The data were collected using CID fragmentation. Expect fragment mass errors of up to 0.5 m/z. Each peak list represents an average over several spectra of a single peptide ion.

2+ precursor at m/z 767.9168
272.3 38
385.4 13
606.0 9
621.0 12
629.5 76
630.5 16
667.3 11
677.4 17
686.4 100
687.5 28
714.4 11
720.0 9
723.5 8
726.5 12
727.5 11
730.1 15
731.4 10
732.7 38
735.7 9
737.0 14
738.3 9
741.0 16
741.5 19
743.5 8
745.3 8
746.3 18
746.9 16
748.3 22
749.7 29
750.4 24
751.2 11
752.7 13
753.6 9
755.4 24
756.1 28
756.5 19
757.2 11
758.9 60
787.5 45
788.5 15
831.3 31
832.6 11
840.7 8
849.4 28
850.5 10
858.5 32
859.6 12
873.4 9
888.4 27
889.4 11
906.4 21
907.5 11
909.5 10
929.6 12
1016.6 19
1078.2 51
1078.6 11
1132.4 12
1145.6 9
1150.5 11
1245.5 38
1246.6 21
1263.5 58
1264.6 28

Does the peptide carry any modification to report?
Negative.

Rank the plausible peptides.
1) YILESAATGPFLPR	99%

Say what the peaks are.
y2 at 272.3 | y3 at 385.4 | y5 at 629.5 | y5 isotope at 630.5 | b6 at 677.4 | y6 at 686.4 | y6 isotope at 687.5 | b7 at 748.3 | p-H2O++ at 758.9 | y7 at 787.5 | y7 isotope at 788.5 | b8-H2O at 831.3 | b8 at 849.4 | b8 isotope at 850.5 | y8 at 858.5 | y8 isotope at 859.6 | b9-H2O at 888.4 | b9-H2O isotope at 889.4 | b9 at 906.4 | b9 isotope at 907.5 | y9 at 929.6 | y10 at 1016.6 | y11 at 1145.6 | b11 at 1150.5 | b12 at 1263.5 | b12 isotope at 1264.6

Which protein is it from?
Rho-GTPase-activating protein 8 (rga8, Q09697), residues 423 to 436.